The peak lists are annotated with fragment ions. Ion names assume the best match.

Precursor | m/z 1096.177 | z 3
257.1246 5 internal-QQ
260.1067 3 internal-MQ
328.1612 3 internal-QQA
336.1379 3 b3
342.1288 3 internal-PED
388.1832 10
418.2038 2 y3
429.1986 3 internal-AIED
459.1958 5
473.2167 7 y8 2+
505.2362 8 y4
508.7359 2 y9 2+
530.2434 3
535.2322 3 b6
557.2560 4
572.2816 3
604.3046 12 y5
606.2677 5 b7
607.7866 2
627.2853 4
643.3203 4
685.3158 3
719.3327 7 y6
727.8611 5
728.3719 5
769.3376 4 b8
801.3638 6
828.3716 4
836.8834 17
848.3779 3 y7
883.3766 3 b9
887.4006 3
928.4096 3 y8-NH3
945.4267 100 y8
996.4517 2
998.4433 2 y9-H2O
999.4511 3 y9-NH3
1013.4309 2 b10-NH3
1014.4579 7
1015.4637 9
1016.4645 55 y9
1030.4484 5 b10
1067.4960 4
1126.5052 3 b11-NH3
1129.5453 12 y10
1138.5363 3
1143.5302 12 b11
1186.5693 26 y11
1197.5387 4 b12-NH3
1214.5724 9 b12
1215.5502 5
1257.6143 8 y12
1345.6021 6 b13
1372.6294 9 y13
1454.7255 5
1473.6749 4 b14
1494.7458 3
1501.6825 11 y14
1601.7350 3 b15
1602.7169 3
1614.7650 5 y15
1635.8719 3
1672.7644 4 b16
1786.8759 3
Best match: FMGAGAAYNFIAMQQAIEDAGLAPEDVSNER
Assignment confidence: very strong, 99%
Formula: C142H216N38O48S2 | Calculated mass: 3285.5071 Da | Intensity explained: 74% | Backbone bonds with an ion: 24 of 30 | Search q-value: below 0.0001 | Source protein: 3-oxoacyl-[acyl-carrier-protein] synthase 1 (Pden_1650, A1B2K3) | Position in protein: 67-97 | Stretches of unproven order: F1-G3, A4-A6, N29-R31

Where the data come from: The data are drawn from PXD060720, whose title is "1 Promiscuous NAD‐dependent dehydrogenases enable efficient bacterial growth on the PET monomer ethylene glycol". The biological source of the sample is Paracoccus denitrificans SD1. For digestion, trypsin was used. Mass spectrometer: Orbitrap Exploris 480. Fragmentation method: HCD.